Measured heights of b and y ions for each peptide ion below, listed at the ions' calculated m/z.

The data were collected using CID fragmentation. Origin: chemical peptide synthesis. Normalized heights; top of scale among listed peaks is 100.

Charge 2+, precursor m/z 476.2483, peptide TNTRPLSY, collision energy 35
-----
182.081 (58) y1
216.098 (53) b2
269.113 (62) y2
317.146 (11) b3
342.195 (2) b6^2
368.703 (4) y6^2
382.197 (4) y3
385.711 (40) b7^2
425.725 (6) y7^2
479.250 (30) y4
635.351 (26) y5
683.383 (66) b6
736.399 (100) y6
770.416 (77) b7
850.442 (4) y7
-----

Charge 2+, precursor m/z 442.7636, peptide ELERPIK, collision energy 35
-----
147.113 (40) y1
243.134 (18) b2
257.179 (24) y4^2
260.197 (5) y2
313.169 (4) b5^2
321.700 (7) y5^2
357.250 (45) y3
372.177 (10) b3
378.242 (67) y6^2
513.351 (84) y4
528.278 (25) b4
625.330 (10) b5
642.393 (100) y5
738.414 (96) b6
755.477 (4) y6
-----

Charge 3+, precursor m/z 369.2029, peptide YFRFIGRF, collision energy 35
-----
307.658 (2) b4^2
311.139 (4) b2
320.184 (4) y5^2
379.209 (33) y3
398.235 (49) y6^2
467.240 (1) b3
470.761 (1) b7^2
471.769 (100) y7^2
492.293 (8) y4
614.309 (2) b4
-----

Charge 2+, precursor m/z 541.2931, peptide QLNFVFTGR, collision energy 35
-----
232.140 (7) y2
242.150 (8) b2
333.188 (26) y3
356.193 (3) b3
420.722 (2) y7^2
480.257 (100) y4
503.261 (6) b4
579.325 (52) y5
602.330 (7) b5
726.393 (15) y6
749.398 (2) b6
840.436 (31) y7
-----

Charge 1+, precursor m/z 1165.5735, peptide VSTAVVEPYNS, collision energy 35
-----
359.193 (3) b4
383.156 (1) y3
458.261 (13) b5
480.209 (100) y4
557.329 (11) b6
609.251 (59) y5
686.372 (99) b7
708.320 (40) y6
783.425 (9) b8
807.388 (11) y7
878.425 (6) y8
946.488 (32) b9
979.473 (6) y9
1060.531 (74) b10
1066.505 (3) y10
-----

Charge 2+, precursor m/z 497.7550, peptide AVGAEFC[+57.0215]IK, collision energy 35
-----
147.113 (1) y1
171.113 (13) b2
228.134 (3) b3
260.197 (2) y2
299.171 (5) b4
384.191 (2) y6^2
412.702 (7) y7^2
420.228 (4) y3
428.214 (6) b5
462.236 (10) y8^2
567.296 (14) y4
575.282 (2) b6
696.339 (19) y5
735.313 (2) b7
767.376 (5) y6
824.397 (100) y7
848.397 (7) b8
-----

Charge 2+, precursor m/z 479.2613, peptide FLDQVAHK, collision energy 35
-----
147.113 (3) y1
261.160 (21) b2
284.172 (8) y2
349.185 (7) y6^2
355.209 (13) y3
376.187 (12) b3
405.727 (16) y7^2
406.208 (5) b7^2
454.277 (9) y4
504.245 (4) b4
582.336 (13) y5
603.314 (5) b5
674.351 (4) b6
697.363 (100) y6
810.447 (7) y7
811.410 (19) b7
-----

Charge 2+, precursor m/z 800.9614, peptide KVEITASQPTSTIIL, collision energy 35
-----
245.186 (5) y2
357.213 (3) b3
459.318 (1) y4
470.297 (12) b4
528.290 (2) b10^2
546.350 (1) y5
571.345 (8) b5
622.330 (7) b12^2
642.382 (15) b6
647.397 (4) y6
678.872 (65) b13^2
729.414 (20) b7
735.414 (100) b14^2
744.450 (54) y7
857.473 (63) b8
872.509 (8) y8
954.525 (1) b9
959.541 (10) y9
1030.578 (6) y10
1055.573 (7) b10
1131.626 (8) y11
1142.605 (4) b11
1243.653 (8) b12
1244.710 (4) y12
1356.737 (30) b13
-----

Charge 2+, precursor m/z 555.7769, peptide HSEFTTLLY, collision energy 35
-----
182.081 (9) y1
295.165 (9) y2
408.698 (26) b7^2
465.240 (100) b8^2
509.297 (1) y4
602.257 (1) b5
703.305 (2) b6
816.389 (31) b7
929.473 (32) b8
-----

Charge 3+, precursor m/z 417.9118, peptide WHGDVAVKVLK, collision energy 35
-----
130.602 (5) y2^2
147.113 (5) y1
191.087 (4) b3^2
244.184 (2) y4^2
260.197 (2) y2
293.718 (8) y5^2
324.146 (40) b2
329.237 (5) y6^2
333.653 (2) b6^2
359.265 (9) y3
378.771 (94) y7^2
383.188 (1) b7^2
447.235 (1) b8^2
464.795 (100) y9^2
487.360 (15) y4
496.194 (28) b4
496.769 (13) b9^2
533.324 (65) y10^2
553.311 (21) b10^2
586.429 (19) y5
595.262 (5) b5
657.466 (5) y6
666.299 (8) b6
765.368 (7) b7
-----

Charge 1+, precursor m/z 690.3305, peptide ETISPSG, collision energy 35
-----
260.124 (100) y3
344.182 (3) b3
347.156 (42) y4
431.214 (39) b4
460.240 (10) y5
528.266 (4) b5
561.288 (1) y6
615.298 (12) b6
-----

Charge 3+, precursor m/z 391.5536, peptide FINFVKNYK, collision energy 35
-----
261.160 (6) b2
399.729 (2) y6^2
424.219 (1) y3
456.751 (100) y7^2
513.293 (52) y8^2
522.271 (2) b4
552.314 (2) y4
651.382 (2) y5
-----

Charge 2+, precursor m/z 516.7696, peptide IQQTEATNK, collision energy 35
-----
242.150 (30) b2
261.156 (5) y2
362.203 (5) y3
370.208 (10) b3
433.241 (5) y4
460.228 (20) y8^2
471.256 (2) b4
562.283 (10) y5
600.299 (1) b5
663.331 (28) y6
791.389 (100) y7
-----

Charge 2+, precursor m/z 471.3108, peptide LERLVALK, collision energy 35
-----
147.113 (13) y1
215.655 (2) y4^2
243.134 (3) b2
260.197 (10) y2
331.234 (12) y3
341.716 (3) b6^2
350.247 (18) y6^2
398.258 (1) b7^2
399.235 (4) b3
414.769 (3) y7^2
430.302 (3) y4
512.319 (3) b4
543.386 (4) y5
611.388 (20) b5
682.425 (59) b6
699.488 (4) y6
795.509 (100) b7
828.530 (2) y7
-----